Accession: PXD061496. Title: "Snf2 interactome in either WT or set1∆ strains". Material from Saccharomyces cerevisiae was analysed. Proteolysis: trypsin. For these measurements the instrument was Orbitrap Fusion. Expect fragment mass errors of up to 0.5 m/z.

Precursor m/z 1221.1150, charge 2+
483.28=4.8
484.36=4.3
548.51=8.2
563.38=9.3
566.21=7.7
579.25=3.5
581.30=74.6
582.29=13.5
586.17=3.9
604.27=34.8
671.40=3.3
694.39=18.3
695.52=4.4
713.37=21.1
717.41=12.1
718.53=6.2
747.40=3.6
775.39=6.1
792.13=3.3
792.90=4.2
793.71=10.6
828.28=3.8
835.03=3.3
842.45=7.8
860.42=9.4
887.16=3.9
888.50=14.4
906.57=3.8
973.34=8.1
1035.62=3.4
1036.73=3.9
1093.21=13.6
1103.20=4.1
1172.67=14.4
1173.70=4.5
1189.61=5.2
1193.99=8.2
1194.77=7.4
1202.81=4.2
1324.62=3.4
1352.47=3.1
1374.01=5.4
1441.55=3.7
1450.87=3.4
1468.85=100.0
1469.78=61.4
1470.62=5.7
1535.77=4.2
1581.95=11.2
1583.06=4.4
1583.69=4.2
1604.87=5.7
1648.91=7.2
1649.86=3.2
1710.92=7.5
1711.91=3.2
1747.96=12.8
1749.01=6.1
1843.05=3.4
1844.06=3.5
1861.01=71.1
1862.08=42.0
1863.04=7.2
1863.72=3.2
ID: none found
Precursor neutral mass: 2440.215 Da